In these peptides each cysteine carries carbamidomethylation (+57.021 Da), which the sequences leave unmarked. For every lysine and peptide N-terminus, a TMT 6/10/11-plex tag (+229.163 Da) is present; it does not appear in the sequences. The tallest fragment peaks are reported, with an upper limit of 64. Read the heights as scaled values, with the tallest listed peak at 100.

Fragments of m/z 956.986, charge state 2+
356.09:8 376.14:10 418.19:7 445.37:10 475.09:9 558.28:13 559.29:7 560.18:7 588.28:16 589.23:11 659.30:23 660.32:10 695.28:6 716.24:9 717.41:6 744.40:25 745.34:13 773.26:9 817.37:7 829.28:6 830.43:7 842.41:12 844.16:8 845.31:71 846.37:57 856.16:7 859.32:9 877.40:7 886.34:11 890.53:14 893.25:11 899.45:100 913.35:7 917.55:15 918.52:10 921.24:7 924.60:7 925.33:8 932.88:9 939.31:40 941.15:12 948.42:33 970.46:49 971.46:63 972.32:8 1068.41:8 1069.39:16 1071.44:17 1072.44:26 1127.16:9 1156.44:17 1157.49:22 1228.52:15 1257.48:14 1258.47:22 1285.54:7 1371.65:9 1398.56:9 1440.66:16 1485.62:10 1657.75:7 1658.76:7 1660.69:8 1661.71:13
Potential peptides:
* TSGLAGEPEGELS(+79.97)K: 99%
PTMs: phosphorylation on S13; Chemical formula: C73[13C]8H136N17[15N]2O31P; Matched intensity: 40%; Cleavages seen: 10 of 13; Protein match: Transport and Golgi organization protein 1 homolog (MIA3, Q5JRA6); Organism: Homo sapiens; Measured neutral mass: 1911.957 Da; Order not shown by the fragments: T1-S2, G10-E11, L12-S13
Marked peaks:
356.09 8 none
376.14 10 y1
418.19 7 b2
445.37 10 none
475.09 9 b3
558.28 13 y3-H3PO4
559.29 7 none
560.18 7 a4
588.28 16 b4
589.23 11 none
659.30 23 b5
660.32 10 b5 M+1
695.28 6 none
716.24 9 b6
717.41 6 none
744.40 25 y5-H3PO4
745.34 13 y5-H3PO4 M+1
773.26 9 none
817.37 7 a7
829.28 6 none
830.43 7 none
842.41 12 y5
844.16 8 none
845.31 71 b7
846.37 57 none
856.16 7 none
859.32 9 none
877.40 7 none
886.34 11 none
890.53 14 none
893.25 11 none
899.45 100 none
913.35 7 none
917.55 15 none
918.52 10 none
921.24 7 none
924.60 7 b8-H2O
925.33 8 none
932.88 9 none
939.31 40 none
941.15 12 none
948.42 33 none
970.46 49 y7-H3PO4
971.46 63 y6
972.32 8 y6 M+1
1068.41 8 y7
1069.39 16 none
1071.44 17 b9
1072.44 26 none
1127.16 9 none
1156.44 17 y9-H3PO4
1157.49 22 none
1228.52 15 none
1257.48 14 b11
1258.47 22 none
1285.54 7 none
1371.65 9 none
1398.56 9 none
1440.66 16 none
1485.62 10 none
1657.75 7 none
1658.76 7 none
1660.69 8 none
1661.71 13 none

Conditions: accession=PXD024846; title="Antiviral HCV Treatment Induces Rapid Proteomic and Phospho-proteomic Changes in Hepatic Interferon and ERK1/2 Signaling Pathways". Sample organism: Homo sapiens. Sample conditions: material: liver biopsy; clinical group: chronic hepatitis C virus infection; treatment: before and after direct-acting antiviral therapy mixed in TMT plex. What were the spectra measured on? Orbitrap Fusion. Fragment masses are of low resolution, good to about 0.5 m/z.